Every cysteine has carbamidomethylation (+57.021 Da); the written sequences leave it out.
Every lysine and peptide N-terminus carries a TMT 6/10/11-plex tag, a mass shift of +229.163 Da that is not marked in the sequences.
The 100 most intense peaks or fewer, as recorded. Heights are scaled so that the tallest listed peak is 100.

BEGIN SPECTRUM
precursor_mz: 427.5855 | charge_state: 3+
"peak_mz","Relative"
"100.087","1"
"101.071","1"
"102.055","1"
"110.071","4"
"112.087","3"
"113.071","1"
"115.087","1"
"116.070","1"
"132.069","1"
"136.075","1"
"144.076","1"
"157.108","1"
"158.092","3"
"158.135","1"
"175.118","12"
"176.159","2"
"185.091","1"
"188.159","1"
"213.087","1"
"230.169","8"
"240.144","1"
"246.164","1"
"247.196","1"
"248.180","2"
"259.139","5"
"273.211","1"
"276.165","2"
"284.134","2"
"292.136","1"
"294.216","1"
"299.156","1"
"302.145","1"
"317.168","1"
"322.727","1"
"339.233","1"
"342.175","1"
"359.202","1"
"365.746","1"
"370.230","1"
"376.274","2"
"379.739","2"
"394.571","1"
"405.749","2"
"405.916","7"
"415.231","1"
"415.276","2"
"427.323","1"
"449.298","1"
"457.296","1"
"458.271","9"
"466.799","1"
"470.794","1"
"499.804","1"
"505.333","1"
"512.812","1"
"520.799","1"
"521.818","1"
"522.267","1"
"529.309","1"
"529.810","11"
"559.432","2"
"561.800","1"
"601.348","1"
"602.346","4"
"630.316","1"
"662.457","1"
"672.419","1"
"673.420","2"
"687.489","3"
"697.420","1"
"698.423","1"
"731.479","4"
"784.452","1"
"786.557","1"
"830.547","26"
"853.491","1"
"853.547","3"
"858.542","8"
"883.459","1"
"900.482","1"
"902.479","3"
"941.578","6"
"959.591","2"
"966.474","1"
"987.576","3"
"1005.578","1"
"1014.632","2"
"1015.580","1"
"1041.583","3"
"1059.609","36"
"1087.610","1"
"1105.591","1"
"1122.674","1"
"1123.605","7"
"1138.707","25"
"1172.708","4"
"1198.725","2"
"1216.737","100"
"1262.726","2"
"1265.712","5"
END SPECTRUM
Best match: KGDVM[Oxidation]TR, 90%
Mods: oxidation on M5
Formula: C48[13C]8H99N13[15N]2O16S
Precursor mass error: +1.8 ppm
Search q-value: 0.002
Species: Nematostella vectensis
What each peak is:
* 112.087 = imm. R-NH3
* 157.108 = y1-H2O
* 158.092 = y1-NH3
* 175.118 = y1
* 230.169 = intact tag
* 259.139 = y2-NH3
* 276.165 = y2
* 294.216 = b1 2+
* 322.727 = b2 2+
* 359.202 = y3-CH4SO
* 458.271 = y4-CH4SO
* 522.267 = y4
* 559.432 = a1
* 630.316 = y6-CH4SO
* 731.479 = a3
* 830.547 = a4
* 858.542 = b4
* 941.578 = b5-CH4SO
* 1005.578 = b5

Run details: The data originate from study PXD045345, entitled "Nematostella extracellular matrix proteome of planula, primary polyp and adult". Sample source (organism): Nematostella vectensis. Experimental condition: material: decellularized mesoglea (extracellular matrix). Enzymatic digestion was performed using trypsin. MS/MS acquired on Q Exactive.